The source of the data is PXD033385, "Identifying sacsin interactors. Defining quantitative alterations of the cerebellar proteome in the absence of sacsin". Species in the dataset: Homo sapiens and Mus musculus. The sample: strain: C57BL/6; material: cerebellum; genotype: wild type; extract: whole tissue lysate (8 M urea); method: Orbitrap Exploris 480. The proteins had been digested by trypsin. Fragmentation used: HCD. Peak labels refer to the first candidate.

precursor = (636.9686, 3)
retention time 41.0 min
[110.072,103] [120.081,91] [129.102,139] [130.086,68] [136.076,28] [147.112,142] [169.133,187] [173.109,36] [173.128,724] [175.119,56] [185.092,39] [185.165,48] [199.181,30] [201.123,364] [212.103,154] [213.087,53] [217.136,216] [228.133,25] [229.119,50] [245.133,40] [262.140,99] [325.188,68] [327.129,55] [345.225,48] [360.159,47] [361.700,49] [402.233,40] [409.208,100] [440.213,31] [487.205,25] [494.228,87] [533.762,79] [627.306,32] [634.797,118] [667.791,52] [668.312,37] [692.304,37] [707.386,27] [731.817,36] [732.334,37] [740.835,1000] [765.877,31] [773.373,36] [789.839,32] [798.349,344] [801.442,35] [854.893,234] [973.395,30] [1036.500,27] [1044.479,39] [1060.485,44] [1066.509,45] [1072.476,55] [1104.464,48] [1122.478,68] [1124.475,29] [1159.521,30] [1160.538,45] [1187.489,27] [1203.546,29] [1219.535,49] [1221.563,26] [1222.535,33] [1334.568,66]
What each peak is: 740.835: y13++ | 173.128: a2+ | 201.123: b2+ | 798.349: y14++ | 854.893: y15++ | 147.112: y1+ | 129.102: y1-H2O+ | 634.797: y11++ | 409.208: y3+ | 262.140: y2+ | 120.081: F immonium | 533.762: y9++ | 130.086: y1-NH3+ | 213.087: DP internal | 229.119: ID internal | 185.092: DP-CO internal | 692.304: y12++ | 789.839: y14-NH3++
Call: SLIDPDSDSRNNSVFDK - very strong
Mass error: -1.1 ppm; Matched intensity: 61%; Backbone bonds with an ion: 9 of 16; Protein: NEDD4-like E3 ubiquitin-protein ligase WWP1 (Wwp1, Q8BZZ3); Species: Mus musculus